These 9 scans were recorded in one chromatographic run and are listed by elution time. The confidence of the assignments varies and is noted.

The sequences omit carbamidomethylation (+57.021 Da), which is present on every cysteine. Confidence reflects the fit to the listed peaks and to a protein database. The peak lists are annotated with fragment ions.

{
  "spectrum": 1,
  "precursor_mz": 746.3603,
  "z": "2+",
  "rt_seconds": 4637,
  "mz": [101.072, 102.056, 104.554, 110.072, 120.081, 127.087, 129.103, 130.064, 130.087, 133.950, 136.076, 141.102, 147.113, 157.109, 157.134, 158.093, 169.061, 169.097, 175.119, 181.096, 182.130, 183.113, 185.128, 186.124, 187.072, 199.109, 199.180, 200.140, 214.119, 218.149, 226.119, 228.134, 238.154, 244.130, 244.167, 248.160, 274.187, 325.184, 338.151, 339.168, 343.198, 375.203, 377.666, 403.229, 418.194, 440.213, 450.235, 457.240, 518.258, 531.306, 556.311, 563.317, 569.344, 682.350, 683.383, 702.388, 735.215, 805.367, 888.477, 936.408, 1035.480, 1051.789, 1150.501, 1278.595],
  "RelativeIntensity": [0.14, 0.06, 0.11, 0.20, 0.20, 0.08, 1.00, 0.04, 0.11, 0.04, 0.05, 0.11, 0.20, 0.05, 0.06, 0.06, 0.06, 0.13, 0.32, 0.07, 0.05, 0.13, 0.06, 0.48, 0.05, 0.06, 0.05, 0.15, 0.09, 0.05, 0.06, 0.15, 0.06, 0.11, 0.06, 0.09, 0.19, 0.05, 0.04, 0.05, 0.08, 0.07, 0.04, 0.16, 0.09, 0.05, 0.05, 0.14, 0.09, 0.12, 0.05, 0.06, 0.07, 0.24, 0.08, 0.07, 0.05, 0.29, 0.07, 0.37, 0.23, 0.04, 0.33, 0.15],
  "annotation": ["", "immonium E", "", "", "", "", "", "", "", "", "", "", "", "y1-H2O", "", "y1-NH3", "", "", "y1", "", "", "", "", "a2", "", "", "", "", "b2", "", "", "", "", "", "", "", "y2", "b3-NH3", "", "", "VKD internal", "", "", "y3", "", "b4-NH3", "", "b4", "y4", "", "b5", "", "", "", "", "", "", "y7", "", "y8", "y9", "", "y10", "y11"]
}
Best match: NVKDVMGTEDEVR (99%)
Mods: none | Error: +1.7 ppm | Taxon: Bordetella bronchiseptica | Measured neutral mass: 1490.706 Da

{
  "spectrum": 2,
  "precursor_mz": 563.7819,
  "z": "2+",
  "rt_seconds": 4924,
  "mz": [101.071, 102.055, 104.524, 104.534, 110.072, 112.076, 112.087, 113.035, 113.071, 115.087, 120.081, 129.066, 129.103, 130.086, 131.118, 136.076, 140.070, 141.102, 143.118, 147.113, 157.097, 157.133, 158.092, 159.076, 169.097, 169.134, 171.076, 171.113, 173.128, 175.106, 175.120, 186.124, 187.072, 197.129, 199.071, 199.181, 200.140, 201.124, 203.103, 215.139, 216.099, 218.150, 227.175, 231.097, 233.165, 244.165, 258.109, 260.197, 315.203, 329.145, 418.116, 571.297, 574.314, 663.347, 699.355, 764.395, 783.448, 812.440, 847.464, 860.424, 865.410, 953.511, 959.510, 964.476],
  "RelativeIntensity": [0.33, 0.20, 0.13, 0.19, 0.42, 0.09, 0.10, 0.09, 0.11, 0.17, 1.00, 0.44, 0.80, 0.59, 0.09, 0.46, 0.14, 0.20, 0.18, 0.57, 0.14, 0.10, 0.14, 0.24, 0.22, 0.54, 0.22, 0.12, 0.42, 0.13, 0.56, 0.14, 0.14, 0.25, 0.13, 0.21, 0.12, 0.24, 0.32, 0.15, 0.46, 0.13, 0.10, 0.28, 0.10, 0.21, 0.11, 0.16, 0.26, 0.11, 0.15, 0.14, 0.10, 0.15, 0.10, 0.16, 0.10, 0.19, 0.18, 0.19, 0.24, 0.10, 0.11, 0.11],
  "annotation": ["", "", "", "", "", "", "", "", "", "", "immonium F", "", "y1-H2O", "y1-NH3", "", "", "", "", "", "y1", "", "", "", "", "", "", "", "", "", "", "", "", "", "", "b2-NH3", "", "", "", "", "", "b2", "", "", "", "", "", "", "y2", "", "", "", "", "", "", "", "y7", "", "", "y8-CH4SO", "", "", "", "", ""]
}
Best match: TNFNAM[Oxidation]ATLK (90%)
Mods: oxidation on M6 | Error: +0.4 ppm | Taxon: Bordetella bronchiseptica | Measured neutral mass: 1125.549 Da

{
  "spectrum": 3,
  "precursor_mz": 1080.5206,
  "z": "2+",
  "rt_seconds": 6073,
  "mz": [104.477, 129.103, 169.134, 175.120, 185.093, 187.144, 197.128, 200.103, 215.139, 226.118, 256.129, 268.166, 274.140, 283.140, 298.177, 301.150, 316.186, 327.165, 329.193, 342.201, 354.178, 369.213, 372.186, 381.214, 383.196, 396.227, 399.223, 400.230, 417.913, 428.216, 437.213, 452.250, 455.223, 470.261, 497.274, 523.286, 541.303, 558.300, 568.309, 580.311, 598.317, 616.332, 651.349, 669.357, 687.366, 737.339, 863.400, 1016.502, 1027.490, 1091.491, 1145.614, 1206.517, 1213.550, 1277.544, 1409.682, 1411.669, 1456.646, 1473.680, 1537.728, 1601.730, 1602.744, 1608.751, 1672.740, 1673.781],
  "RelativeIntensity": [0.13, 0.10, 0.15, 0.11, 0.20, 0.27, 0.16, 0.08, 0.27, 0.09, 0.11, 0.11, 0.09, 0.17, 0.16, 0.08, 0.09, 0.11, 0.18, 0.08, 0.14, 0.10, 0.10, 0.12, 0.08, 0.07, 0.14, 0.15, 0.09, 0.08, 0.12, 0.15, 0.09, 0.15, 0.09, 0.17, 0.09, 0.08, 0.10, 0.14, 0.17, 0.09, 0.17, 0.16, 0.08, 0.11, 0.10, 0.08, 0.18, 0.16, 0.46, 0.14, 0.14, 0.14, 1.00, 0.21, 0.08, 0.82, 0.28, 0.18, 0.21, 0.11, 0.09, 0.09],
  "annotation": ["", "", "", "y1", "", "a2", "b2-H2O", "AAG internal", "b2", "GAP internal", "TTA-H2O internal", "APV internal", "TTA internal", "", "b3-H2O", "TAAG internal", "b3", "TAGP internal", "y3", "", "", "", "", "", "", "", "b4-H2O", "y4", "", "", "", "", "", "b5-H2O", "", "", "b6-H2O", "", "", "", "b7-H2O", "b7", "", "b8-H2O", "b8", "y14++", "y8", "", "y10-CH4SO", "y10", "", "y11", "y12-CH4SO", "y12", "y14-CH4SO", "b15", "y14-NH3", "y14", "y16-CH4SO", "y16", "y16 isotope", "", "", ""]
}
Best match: TLTTAAGAPVADNNNTM[Oxidation]TAGPR (99%)
Mods: oxidation on M17 | Error: -0.5 ppm | Taxon: Bordetella bronchiseptica | Measured neutral mass: 2159.027 Da

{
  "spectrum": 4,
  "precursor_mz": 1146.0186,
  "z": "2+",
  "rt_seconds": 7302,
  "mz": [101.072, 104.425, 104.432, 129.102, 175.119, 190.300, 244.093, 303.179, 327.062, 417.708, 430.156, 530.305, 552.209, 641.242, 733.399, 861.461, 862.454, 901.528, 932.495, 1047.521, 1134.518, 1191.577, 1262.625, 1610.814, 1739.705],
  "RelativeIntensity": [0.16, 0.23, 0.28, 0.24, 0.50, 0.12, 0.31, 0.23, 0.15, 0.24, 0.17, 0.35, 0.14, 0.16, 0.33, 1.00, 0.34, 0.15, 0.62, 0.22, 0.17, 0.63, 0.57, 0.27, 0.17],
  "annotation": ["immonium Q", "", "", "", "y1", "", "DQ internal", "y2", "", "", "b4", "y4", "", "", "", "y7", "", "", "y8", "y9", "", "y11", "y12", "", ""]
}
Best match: ADQDQTNQQAGSDAPSFNLQR (90%)
Mods: none | Error: +0.7 ppm | Taxon: Bordetella bronchiseptica | Measured neutral mass: 2290.023 Da

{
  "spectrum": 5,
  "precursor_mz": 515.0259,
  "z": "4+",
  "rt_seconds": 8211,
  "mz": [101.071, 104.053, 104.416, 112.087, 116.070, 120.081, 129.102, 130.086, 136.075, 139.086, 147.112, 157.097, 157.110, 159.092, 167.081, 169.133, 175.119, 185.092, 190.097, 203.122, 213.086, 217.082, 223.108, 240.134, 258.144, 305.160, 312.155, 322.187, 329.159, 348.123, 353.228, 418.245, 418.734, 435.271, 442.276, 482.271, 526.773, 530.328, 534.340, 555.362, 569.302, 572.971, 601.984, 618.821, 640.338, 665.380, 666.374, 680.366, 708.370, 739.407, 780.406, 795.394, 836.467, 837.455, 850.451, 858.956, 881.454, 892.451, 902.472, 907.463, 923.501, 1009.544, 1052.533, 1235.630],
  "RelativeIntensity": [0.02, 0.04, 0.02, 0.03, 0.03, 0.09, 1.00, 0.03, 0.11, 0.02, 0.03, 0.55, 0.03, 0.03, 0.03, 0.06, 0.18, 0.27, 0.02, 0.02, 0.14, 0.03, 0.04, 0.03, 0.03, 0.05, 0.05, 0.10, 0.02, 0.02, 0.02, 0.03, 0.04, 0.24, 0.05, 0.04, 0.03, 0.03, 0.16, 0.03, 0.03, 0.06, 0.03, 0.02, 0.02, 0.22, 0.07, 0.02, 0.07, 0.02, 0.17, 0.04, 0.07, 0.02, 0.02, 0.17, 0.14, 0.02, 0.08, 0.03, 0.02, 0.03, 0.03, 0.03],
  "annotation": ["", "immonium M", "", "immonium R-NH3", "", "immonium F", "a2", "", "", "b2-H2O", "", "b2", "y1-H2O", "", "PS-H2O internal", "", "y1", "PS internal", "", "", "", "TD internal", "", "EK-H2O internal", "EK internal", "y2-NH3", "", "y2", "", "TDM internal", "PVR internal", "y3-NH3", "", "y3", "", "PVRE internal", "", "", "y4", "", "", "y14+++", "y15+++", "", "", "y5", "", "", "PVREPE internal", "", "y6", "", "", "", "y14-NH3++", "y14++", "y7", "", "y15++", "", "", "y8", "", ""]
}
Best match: GVPSPVREPEKTDMVIFR (99%)
Mods: none | Error: -1.5 ppm | Taxon: Bordetella bronchiseptica | Measured neutral mass: 2056.074 Da

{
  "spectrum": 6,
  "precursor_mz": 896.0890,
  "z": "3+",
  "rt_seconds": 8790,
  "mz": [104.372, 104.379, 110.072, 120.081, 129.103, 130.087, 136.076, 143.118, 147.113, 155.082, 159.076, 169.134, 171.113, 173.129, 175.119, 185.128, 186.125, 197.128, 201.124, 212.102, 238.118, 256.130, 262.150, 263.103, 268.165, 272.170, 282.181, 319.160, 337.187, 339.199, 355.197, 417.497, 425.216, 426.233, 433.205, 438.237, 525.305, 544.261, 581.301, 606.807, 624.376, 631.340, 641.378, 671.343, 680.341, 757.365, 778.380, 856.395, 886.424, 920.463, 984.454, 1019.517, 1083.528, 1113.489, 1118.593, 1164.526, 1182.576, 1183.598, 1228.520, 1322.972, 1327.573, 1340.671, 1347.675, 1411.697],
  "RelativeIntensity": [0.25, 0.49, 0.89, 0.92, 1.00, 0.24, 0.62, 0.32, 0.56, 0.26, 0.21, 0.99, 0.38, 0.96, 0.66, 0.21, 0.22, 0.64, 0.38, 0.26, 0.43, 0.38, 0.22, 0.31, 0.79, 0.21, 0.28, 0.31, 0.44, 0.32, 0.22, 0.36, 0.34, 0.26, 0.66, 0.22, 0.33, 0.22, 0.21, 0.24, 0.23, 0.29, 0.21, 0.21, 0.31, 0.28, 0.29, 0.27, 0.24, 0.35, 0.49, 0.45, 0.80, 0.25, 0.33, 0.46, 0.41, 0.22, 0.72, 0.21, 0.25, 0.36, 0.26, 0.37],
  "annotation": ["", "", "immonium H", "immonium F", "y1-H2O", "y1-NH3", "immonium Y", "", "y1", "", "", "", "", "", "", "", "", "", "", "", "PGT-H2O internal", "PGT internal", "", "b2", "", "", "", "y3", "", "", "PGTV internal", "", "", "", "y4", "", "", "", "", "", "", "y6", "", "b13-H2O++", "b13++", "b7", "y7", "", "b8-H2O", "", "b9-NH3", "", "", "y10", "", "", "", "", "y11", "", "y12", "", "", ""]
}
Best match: FDTAHGKFPGTVTVDGDYM[Oxidation]VVNGDK (90%)
Mods: oxidation on M19 | Error: +2.6 ppm | Taxon: Bordetella bronchiseptica | Measured neutral mass: 2685.245 Da

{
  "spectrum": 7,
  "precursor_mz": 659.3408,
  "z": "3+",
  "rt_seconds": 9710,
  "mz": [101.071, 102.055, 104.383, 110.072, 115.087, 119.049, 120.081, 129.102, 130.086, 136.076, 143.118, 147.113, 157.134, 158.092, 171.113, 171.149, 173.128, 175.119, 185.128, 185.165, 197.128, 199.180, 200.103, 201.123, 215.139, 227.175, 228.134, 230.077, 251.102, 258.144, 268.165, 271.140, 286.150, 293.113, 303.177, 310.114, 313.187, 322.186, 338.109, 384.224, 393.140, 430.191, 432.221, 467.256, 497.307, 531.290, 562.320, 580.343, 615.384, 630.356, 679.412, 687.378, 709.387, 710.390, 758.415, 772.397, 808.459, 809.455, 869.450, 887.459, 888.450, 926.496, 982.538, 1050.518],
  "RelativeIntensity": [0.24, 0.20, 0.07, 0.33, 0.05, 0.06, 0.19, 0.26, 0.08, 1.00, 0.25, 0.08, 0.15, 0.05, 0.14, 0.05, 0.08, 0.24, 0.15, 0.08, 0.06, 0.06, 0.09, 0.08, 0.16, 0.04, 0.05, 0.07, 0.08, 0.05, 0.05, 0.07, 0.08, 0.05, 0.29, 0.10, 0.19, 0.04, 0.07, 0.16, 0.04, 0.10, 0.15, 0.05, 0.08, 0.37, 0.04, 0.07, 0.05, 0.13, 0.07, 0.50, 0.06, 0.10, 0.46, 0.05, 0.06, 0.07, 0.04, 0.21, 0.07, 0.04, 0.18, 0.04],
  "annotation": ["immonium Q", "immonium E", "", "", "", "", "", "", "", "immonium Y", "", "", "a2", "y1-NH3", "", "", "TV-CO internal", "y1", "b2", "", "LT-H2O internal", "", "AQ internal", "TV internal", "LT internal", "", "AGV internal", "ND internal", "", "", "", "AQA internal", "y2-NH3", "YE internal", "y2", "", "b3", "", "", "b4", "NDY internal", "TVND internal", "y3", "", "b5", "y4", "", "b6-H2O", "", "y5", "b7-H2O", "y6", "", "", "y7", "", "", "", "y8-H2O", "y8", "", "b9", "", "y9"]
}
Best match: LAQALTVNDYEAGVVEQR (99%)
Mods: none | Error: -0.3 ppm | Taxon: Bordetella bronchiseptica | Measured neutral mass: 1975.001 Da

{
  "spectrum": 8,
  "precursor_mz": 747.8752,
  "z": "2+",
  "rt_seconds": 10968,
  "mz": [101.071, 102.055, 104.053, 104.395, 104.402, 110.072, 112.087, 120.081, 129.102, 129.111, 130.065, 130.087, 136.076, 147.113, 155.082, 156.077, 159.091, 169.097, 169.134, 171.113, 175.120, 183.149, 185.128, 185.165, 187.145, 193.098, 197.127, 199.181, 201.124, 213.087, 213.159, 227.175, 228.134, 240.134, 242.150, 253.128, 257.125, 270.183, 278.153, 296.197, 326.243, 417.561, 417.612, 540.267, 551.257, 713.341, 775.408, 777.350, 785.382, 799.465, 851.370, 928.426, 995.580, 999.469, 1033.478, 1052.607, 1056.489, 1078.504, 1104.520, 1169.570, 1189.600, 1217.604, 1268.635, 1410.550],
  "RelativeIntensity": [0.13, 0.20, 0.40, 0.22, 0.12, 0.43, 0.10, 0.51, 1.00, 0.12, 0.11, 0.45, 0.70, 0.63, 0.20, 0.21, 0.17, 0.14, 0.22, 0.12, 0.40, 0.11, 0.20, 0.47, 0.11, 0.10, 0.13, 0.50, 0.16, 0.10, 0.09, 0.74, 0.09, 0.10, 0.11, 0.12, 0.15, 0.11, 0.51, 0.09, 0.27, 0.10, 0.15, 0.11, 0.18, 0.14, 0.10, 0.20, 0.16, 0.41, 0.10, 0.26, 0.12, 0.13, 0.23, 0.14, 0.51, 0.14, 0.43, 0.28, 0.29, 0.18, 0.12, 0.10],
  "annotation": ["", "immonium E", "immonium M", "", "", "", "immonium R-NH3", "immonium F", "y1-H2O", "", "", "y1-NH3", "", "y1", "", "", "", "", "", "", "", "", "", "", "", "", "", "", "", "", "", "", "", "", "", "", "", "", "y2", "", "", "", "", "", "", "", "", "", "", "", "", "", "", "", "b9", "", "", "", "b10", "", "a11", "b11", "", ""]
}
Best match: SGDMRPLFEAIMK (90%)
Mods: none | Error: -0.8 ppm | Taxon: Bordetella bronchiseptica | Measured neutral mass: 1493.736 Da
Probable co-eluting peptide: ILVLGAGGTGGYFGGR (2+, m/z 747.91): 175.12 [y1]; 227.18 [b2]; 326.24 [b3]; 713.34 [y7]; 928.43 [y10]; 999.47 [y11]; 1056.49 [y12]; 1169.57 [y13]; 1268.64 [y14]

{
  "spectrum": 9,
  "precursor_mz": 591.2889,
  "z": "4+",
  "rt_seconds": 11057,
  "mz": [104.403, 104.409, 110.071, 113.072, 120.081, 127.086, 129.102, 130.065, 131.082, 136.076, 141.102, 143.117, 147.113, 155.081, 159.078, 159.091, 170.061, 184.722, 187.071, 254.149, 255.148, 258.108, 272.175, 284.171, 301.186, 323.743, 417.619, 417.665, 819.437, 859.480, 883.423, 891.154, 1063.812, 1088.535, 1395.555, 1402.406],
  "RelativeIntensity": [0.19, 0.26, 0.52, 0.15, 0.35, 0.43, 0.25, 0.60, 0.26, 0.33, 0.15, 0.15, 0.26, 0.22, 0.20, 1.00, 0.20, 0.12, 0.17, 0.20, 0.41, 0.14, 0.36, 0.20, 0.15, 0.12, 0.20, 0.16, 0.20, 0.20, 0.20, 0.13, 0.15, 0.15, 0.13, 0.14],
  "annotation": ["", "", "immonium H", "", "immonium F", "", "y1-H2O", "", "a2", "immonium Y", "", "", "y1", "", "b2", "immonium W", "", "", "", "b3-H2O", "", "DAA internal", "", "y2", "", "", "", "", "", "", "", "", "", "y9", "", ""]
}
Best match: GTIDAAEWIGPYDDEKLGFHK (60%)
Measured neutral mass: 2361.126 Da

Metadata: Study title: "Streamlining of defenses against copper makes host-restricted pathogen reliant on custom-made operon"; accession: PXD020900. The sample analysed here came from Bordetella bronchiseptica. Recorded for this sample: material: cells; medium: Stainer-Scholte medium. Digestion enzyme: trypsin. The measurements were made on Q Exactive.